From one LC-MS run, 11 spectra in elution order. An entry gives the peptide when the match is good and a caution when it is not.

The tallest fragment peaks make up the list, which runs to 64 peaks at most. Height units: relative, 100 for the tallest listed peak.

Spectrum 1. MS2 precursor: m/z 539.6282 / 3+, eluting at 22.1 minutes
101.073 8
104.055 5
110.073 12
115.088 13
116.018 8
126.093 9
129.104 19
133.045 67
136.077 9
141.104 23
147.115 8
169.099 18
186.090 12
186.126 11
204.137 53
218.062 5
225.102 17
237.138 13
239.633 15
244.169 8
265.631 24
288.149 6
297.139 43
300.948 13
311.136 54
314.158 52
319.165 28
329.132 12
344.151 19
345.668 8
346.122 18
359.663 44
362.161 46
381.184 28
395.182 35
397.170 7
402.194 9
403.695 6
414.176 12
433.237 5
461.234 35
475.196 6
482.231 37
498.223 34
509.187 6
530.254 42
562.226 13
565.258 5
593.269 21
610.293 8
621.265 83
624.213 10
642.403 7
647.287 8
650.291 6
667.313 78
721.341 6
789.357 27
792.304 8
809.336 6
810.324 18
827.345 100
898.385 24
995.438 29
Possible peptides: no confident match

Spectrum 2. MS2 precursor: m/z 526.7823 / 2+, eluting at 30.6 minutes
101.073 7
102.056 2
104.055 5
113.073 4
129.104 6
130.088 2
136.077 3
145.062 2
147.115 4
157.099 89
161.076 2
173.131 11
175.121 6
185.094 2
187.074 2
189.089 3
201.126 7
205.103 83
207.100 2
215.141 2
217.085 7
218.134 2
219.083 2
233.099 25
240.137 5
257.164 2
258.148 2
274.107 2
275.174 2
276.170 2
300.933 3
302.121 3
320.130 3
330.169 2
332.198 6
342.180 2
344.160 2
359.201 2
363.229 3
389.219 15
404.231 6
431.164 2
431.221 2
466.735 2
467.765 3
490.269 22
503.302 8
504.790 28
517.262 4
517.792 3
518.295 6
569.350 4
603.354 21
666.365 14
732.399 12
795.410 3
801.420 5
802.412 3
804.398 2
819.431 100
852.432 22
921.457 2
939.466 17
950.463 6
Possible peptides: not identified

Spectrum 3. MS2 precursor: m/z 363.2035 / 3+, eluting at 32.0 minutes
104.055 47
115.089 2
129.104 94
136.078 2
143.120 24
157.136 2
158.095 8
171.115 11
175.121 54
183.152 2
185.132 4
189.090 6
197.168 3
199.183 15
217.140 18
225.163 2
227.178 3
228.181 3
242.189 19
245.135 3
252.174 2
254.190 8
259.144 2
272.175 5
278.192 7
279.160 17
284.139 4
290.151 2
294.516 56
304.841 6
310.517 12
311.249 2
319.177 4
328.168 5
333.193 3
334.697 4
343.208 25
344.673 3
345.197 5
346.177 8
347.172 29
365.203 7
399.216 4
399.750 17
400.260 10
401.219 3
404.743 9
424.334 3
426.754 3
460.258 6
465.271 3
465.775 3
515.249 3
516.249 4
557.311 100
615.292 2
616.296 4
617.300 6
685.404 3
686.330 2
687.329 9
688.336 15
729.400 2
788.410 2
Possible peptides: not identified

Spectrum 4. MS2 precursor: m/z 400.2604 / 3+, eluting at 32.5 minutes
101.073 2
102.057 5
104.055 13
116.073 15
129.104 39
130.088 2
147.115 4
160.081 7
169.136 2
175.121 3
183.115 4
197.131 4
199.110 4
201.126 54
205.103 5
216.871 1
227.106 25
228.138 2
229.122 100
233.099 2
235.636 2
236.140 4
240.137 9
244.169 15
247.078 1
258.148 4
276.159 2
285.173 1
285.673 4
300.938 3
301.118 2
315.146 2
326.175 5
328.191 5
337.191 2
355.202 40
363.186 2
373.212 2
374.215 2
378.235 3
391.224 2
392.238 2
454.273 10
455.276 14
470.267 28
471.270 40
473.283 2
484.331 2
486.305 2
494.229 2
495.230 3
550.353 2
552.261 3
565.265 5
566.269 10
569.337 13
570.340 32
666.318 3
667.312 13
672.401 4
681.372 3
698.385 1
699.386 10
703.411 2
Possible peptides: none found

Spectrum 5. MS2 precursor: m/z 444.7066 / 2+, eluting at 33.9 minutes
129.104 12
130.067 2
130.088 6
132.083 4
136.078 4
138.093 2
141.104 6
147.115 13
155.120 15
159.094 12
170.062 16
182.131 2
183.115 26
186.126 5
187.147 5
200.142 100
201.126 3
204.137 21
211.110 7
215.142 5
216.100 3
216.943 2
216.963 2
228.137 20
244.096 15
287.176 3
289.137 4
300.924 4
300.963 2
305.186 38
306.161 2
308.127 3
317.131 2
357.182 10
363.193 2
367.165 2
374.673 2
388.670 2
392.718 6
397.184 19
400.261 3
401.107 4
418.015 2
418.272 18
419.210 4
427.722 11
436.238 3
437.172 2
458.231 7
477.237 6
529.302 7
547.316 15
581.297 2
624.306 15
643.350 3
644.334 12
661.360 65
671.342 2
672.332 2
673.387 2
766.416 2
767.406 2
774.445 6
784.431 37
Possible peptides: no reliable match

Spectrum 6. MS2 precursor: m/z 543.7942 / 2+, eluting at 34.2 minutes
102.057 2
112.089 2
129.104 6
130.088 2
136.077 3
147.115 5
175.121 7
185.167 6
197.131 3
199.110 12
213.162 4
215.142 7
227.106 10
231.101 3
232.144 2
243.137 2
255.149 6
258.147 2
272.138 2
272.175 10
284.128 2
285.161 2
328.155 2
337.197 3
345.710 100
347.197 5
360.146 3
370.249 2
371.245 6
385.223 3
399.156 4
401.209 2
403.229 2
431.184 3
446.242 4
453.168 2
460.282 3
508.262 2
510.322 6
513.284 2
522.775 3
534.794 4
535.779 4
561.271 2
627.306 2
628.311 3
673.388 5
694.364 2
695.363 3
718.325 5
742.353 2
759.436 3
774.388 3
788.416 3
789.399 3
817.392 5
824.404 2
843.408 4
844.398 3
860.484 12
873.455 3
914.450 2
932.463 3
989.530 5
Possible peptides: no confident match

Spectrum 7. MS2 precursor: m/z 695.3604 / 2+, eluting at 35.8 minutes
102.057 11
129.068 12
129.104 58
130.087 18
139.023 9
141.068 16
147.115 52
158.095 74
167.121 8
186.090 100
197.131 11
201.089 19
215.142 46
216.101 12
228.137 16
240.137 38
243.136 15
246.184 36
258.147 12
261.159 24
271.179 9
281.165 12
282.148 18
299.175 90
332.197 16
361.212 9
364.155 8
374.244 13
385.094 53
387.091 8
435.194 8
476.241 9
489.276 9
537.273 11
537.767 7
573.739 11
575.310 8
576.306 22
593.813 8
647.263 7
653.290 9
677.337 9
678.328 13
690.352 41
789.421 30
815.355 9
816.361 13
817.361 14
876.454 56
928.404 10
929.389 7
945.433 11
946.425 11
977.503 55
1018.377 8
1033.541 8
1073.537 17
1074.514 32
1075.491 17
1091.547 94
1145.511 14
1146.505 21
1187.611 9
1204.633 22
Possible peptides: no confident match

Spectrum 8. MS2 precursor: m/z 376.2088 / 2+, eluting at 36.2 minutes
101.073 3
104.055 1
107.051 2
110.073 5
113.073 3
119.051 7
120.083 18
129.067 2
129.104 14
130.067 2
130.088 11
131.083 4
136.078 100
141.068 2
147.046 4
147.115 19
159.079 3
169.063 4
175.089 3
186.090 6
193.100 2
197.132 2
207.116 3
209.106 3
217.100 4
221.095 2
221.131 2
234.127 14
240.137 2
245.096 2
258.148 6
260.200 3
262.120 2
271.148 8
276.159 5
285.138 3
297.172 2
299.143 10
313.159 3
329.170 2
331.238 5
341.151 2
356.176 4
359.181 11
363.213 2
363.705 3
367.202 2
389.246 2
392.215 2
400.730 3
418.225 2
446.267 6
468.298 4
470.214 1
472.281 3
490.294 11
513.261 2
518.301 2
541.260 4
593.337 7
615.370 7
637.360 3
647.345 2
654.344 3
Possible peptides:
- GTFGLEK - probable
Calculated mass: 750.3912 Da
Mass error: +15.7 ppm
Share of listed intensity explained: 26%
Taxon: Carnobacterium maltaromaticum
Order not shown by the fragments: G1-T2
Peak labels: 147.115 -> y1, 276.159 -> y2, 389.246 -> y3, 446.267 -> y4, 593.337 -> y5, 297.172 -> y5(2+), 159.079 -> b2, 129.104 -> y1-H2O, 130.088 -> y1-NH3, 258.148 -> y2-H2O, 141.068 -> b2-H2O, 131.083 -> a2, 367.202 -> precursor-H2O(2+), 120.083 -> F immonium

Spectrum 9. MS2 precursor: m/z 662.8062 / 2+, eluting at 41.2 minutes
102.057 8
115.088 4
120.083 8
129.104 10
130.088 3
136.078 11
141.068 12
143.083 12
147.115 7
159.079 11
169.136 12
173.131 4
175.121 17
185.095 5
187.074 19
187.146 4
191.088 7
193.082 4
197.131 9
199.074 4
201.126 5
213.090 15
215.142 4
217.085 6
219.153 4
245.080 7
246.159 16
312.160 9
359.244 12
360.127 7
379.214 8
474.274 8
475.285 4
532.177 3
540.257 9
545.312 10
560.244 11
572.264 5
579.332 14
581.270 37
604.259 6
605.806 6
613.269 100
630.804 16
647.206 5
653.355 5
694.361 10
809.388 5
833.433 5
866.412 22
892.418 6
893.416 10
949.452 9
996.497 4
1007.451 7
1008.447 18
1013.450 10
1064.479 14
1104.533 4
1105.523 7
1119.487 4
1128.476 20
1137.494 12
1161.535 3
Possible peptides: not identified

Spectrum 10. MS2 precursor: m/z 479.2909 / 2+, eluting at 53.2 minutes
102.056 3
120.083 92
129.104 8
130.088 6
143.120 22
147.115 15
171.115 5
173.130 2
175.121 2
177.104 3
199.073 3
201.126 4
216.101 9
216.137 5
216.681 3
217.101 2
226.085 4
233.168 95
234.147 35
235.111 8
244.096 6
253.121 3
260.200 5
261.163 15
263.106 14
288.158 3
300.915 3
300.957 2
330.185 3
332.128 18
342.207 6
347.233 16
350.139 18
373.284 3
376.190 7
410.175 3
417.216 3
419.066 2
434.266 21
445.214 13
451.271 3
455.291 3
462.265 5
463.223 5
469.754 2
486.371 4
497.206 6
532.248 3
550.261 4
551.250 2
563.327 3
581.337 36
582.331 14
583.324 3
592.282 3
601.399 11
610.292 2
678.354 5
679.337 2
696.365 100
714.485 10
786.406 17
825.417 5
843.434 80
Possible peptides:
- NEDIILLK - likely
Peak labels: 147.115 -> y1, 260.200 -> y2, 373.284 -> y3, 486.371 -> y4, 714.485 -> y6, 244.096 -> b2, 129.104 -> y1-H2O, 130.088 -> y1-NH3, 226.085 -> b2-H2O, 216.101 -> a2, 102.056 -> E immonium

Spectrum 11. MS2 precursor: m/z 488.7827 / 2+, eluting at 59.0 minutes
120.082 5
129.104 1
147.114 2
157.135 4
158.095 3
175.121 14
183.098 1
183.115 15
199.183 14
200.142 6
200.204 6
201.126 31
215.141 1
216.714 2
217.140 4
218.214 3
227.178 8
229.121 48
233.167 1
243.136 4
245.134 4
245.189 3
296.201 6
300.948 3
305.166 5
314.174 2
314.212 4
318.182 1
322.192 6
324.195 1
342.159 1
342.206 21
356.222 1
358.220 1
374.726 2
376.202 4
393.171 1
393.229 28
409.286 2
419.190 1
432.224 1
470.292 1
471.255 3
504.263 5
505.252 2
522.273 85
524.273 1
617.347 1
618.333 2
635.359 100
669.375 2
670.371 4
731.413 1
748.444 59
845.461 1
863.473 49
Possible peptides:
- LDILEAFR - confident
Calculated mass: 975.5389 Da
Mass error: +12.2 ppm
Share of listed intensity explained: 86%
Order not shown by the fragments: none
Peak labels: 175.121 -> y1, 322.192 -> y2, 393.229 -> y3, 522.273 -> y4, 635.359 -> y5, 318.182 -> y5(2+), 748.444 -> y6, 374.726 -> y6(2+), 863.473 -> y7, 229.121 -> b2, 342.206 -> b3, 158.095 -> y1-NH3, 305.166 -> y2-NH3, 376.202 -> y3-NH3, 504.263 -> y4-H2O, 505.252 -> y4-NH3, 617.347 -> y5-H2O, 618.333 -> y5-NH3, 731.413 -> y6-NH3, 845.461 -> y7-H2O, 324.195 -> b3-H2O, 201.126 -> a2, 314.212 -> a3, 199.183 -> internal IL-CO, 215.141 -> internal LE-CO, 227.178 -> internal IL, 243.136 -> internal LE, 314.174 -> internal LEA, 356.222 -> internal ILE, 120.082 -> F immonium

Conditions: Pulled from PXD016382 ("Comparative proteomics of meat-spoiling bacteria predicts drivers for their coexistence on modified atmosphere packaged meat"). Sample conditions: material: bacterial cells; medium: meat simulation medium; time: exponential growth phase. Protein cleavage by trypsin. Spectra were recorded on Q Exactive HF-X using HCD fragmentation.